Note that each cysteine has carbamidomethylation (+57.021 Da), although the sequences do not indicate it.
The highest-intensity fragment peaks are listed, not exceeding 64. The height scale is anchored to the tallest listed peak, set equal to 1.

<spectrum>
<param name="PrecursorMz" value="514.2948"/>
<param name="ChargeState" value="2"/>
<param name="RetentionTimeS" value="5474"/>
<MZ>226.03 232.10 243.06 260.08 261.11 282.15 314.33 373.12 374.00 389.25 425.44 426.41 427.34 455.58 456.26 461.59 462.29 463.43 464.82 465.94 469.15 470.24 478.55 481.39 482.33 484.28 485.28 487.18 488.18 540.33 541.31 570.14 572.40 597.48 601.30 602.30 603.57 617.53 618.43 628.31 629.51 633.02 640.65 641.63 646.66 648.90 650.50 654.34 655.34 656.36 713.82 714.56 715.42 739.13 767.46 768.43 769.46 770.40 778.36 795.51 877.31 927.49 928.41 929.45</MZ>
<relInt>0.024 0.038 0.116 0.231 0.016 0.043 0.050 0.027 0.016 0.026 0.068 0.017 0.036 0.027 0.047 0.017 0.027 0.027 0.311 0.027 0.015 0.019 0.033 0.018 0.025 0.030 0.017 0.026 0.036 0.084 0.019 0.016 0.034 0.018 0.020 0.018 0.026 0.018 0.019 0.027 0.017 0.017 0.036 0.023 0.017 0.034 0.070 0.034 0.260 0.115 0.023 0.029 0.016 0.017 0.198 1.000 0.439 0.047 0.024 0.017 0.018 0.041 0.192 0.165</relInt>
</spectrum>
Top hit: VCLDIIYK(+4.03)
Reliability: 99%
Could also be: n/a
Modified residues: a SILAC label on K8; Error: +2.8 ppm; Bonds covered: 5 of 7; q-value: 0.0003; Taxon: Homo sapiens; Measured neutral mass: 1026.575 Da; Stretches of unproven order: I6-K8
Annotated peaks:
y3 427.34
y4 540.33
y5 655.34
y6 768.43
y7 928.41
y7(2+) 464.82
b2 260.08
b3 373.12
b4 488.18
b5 601.30
b2-NH3 243.06
a2 232.10
y4+i 541.31
y5+i 656.36
y6+i 769.46

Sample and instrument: The sample material stems from Homo sapiens. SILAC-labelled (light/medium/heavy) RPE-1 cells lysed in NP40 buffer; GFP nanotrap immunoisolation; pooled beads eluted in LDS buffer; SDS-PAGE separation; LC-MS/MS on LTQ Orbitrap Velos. Sample conditions: strain: RPE-1; material: cell lysate; extract: GFP nanotrap immunoprecipitation; silac channels: GFP (light), GFP-SNX3 (medium), GFP-SNX12 (heavy). Proteolysis was carried out with trypsin. Acquisition details: instrument LTQ Orbitrap Velos, fragmentation CID. Low-resolution MS/MS; allow 0.5 m/z on fragment masses.